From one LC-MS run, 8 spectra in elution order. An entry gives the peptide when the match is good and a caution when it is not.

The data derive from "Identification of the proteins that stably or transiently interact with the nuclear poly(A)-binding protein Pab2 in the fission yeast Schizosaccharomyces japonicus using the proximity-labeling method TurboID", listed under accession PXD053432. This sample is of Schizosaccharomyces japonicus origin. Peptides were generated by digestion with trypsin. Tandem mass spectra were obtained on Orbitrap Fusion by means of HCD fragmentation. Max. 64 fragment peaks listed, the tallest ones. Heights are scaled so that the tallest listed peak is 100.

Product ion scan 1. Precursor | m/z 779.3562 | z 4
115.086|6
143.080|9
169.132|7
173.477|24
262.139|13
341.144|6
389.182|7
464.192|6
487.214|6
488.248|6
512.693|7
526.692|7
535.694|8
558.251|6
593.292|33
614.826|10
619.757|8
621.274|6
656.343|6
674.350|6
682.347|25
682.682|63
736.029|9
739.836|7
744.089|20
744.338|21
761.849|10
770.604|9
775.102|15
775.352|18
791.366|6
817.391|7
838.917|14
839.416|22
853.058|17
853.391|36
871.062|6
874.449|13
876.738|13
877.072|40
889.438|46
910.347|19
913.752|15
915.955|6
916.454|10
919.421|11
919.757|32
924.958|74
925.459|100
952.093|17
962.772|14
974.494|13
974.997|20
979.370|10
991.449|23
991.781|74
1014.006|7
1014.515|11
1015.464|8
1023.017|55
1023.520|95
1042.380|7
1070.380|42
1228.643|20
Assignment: AASEQAGEGSC[+57.0215]PVATSSHHPEKPTSVLDDK and a sodium ion in place of a proton (+21.982 Da), position not fixed by the fragments
Confidence: low, 40%
What each peak is: a2 at 115.086, b2 at 143.080, y2 at 262.139, b4-H2O at 341.144, b5 at 487.214, b6 at 558.251, y16+++ at 593.292, y11++ at 614.826, y12-H2O++ at 674.350, y19+++ at 682.347, p-NH3++++ at 775.102, p-NH3++++ isotope at 775.352, y15++ at 838.917, y15++ isotope at 839.416, y24+++ at 853.058, y24+++ isotope at 853.391, y8 at 874.449, y25+++ at 876.738, y16++ at 889.438, b10 at 910.347, y17-H2O++ at 915.955, y17-NH3++ at 916.454, y26+++ at 919.421, y26+++ isotope at 919.757, y17++ at 924.958, y17++ isotope at 925.459, y18++ at 974.494, y18++ isotope at 974.997, y28+++ at 991.449, y28+++ isotope at 991.781, y19-H2O++ at 1014.006, y19-NH3++ at 1014.515, y19++ at 1023.017, y19++ isotope at 1023.520, a11 at 1042.380, b11 at 1070.380, y11 at 1228.643

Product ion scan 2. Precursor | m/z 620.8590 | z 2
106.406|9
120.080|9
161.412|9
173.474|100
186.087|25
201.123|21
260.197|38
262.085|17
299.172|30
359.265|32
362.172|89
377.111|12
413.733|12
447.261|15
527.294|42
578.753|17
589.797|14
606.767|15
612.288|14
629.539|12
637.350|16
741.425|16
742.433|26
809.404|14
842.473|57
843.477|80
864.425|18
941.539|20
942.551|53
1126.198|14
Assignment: ANIVTTLPSAPR as its M+1 isotope
Confidence: fairly high, 90%
Modified residues: none
Cleavages seen: 5 of 11
Protein: Eukaryotic translation initiation factor 2A (eif21, B6K522)
Residues: 300-311
What each peak is: b2 at 186.087, b3 at 299.172, y5 at 527.294, y7 at 741.425, y7 isotope at 742.433, y8 at 842.473, y8 isotope at 843.477, y9 at 941.539, y9 isotope at 942.551

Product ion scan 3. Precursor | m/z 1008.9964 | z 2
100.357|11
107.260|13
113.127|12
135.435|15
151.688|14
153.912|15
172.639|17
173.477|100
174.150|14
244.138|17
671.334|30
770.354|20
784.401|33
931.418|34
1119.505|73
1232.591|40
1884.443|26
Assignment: IVEEEALLSTGQNNVDER as its M+1 isotope
Confidence: low, 60%
What each peak is: b6 at 671.334, b7 at 784.401, y8 at 931.418, y10 at 1119.505, y11 at 1232.591

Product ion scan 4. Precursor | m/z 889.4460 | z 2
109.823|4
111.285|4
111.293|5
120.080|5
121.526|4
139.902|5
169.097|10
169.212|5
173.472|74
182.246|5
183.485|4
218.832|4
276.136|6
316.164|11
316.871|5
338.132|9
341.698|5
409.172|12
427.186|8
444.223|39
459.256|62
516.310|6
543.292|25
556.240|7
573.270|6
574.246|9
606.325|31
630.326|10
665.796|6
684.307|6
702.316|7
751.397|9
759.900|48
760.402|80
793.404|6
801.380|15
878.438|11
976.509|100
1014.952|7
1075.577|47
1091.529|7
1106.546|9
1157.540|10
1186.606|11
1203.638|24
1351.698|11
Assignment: EEPAFQVSPSVFPSQK as its M+1 isotope
Confidence: fairly high, 90%
Modified residues: none
Cleavages seen: 7 of 15
Protein: RNA-binding protein (dri1, B6K2B3)
Residues: 657-672
What each peak is: F immonium at 120.080, int. PA at 169.097, int. FQ at 276.136, int. PAF at 316.164, b3-H2O at 338.132, b4-H2O at 409.172, b4 at 427.186, int. PAFQ at 444.223, y4 at 459.256, int. PAFQV at 543.292, b5-H2O at 556.240, b5 at 574.246, y5 at 606.325, int. PAFQVS at 630.326, b6 at 702.316, y14++ at 759.900, y14++ isotope at 760.402, b7 at 801.380, y9 at 976.509, y10 at 1075.577, y11-NH3 at 1186.606, y11 at 1203.638

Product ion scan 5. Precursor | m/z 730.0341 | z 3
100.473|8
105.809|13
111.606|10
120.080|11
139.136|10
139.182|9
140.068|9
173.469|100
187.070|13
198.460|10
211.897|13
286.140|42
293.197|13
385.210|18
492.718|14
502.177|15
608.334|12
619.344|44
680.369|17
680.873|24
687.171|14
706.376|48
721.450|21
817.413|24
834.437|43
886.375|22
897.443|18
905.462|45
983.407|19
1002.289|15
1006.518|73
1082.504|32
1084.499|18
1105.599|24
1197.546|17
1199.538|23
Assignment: GEVVQEEDPVVTAQSPDFLK as its M+1 isotope
Confidence: high, 99%
Modified residues: none
Cleavages seen: 10 of 19
Protein: RNA-binding protein (rmn1, B6K5G4)
Residues: 346-365
What each peak is: F immonium at 120.080, b2 at 187.070, b3 at 286.140, b4 at 385.210, int. QEED at 502.177, y5 at 619.344, y6 at 706.376, y7-NH3 at 817.413, y7 at 834.437, b8 at 886.375, y8 at 905.462, y9 at 1006.518, b10 at 1082.504, y10 at 1105.599

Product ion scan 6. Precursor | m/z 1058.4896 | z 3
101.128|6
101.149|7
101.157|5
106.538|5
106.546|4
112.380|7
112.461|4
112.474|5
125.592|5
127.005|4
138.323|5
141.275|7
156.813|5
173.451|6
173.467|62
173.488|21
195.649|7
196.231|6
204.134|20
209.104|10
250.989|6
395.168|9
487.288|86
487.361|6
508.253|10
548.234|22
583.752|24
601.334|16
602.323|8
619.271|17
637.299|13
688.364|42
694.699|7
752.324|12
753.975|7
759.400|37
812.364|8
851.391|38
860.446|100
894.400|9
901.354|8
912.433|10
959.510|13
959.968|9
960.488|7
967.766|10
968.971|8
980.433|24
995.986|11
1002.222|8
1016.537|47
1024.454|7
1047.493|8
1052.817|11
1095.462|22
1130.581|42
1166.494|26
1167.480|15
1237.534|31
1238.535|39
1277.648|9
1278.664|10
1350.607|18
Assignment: AHGEIEDVEDAALGN[+0.9840]TGDTFNGVTASNPSVGK
Confidence: fairly high, 90%
Modified residues: deamidation on N15
Cleavages seen: 22 of 31
Protein: Uncharacterized protein (SJAG_04962, B6K882)
Residues: 90-121
What each peak is: y2 at 204.134, b2 at 209.104, b4 at 395.168, y5 at 487.288, b5 at 508.253, b10++ at 548.234, b11++ at 583.752, y6 at 601.334, b12++ at 619.271, b6 at 637.299, y7 at 688.364, b7 at 752.324, y8 at 759.400, b16++ at 812.364, b8 at 851.391, y9 at 860.446, y19++ at 912.433, y10 at 959.510, y20-H2O++ at 959.968, y20++ at 968.971, b9 at 980.433, y11 at 1016.537, p-NH3+++ at 1052.817, b10 at 1095.462, y12 at 1130.581, b11 at 1166.494, b12 at 1237.534, b12 isotope at 1238.535, y13 at 1277.648, b13 at 1350.607

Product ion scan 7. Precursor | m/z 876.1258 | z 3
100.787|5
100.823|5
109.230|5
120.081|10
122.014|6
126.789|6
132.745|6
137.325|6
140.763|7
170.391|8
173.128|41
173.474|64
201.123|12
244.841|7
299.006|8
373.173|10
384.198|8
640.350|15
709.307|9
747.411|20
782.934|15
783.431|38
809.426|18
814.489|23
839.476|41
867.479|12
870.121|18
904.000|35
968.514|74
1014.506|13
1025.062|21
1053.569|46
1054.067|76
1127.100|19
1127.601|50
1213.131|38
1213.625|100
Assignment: TVGDFGLEELATLNVHDTRPVSVR as its M+1 isotope
Confidence: fairly high, 90%
Modified residues: none
Cleavages seen: 11 of 23
Protein: Tubulin specific chaperone cofactor B (alp11, B6JZK0)
Residues: 66-89
What each peak is: F immonium at 120.081, a2 at 173.128, b2 at 201.123, b4 at 373.173, y11++ at 640.350, y13++ at 747.411, y14++ at 782.934, y14++ isotope at 783.431, y7 at 814.489, y15++ at 839.476, p-NH3+++ at 870.121, y16++ at 904.000, y17++ at 968.514, y18++ at 1025.062, y19++ at 1053.569, y19++ isotope at 1054.067, y20++ at 1127.100, y20++ isotope at 1127.601, y22++ at 1213.131, y22++ isotope at 1213.625

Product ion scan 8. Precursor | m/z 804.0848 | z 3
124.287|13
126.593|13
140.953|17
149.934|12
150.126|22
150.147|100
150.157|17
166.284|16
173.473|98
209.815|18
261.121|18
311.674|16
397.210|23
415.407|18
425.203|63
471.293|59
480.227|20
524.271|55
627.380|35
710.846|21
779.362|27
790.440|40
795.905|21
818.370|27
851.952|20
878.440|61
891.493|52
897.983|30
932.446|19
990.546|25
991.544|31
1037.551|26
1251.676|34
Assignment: ATQEM[+15.9949]LQIVEPYVTYGVPNLK as its M+1 isotope
Confidence: fairly high, 90%
Modified residues: oxidation on M5
Cleavages seen: 6 of 20
What each peak is: y4 at 471.293, y6 at 627.380, y7 at 790.440, b7 at 818.370, y15-NH3++ at 851.952, y8 at 891.493, y9 at 990.546, y9 isotope at 991.544